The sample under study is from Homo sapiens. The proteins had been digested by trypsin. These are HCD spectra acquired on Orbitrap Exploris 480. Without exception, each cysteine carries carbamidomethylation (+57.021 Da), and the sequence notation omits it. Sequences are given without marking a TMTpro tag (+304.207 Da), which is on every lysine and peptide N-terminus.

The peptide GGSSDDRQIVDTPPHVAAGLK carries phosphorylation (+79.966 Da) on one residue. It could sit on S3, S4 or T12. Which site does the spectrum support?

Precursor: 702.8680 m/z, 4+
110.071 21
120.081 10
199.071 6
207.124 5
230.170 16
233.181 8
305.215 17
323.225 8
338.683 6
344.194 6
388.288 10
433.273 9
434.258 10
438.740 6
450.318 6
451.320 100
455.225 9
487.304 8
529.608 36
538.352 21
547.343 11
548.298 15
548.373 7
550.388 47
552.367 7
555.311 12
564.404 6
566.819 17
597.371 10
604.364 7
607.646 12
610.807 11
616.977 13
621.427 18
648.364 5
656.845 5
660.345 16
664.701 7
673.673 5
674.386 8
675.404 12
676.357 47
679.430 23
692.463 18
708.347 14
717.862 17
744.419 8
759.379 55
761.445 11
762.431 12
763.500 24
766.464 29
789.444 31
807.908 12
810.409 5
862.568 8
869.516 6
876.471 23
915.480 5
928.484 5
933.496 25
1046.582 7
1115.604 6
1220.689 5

There is a fit between b10 2+ at 660.345, b5 at 708.347 and b11 2+ at 717.862 and T12, and none between b10 2+ at 660.345, b5 at 708.347 and b11 2+ at 717.862 and S4. The assignment to T12 agrees with b10 2+ at 660.345, b5 at 708.347 and b11 2+ at 717.862, while the assignment to S3 does not. The modification sits at T12, so the peptide is GGSSDDRQIVDT[+79.9663]PPHVAAGLK.

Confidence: 99%
Peak labels:
mz,ion
110.071,immonium H
305.215,whole tag
451.320,y1
564.404,y2
597.371,y9 2+
610.807,b9 2+
621.427,y3
660.345,b10 2+
692.463,y4
708.347,b5
717.862,b11 2+
759.379,b12-H3PO4 2+
763.500,y5
807.908,b13-H3PO4 2+
862.568,y6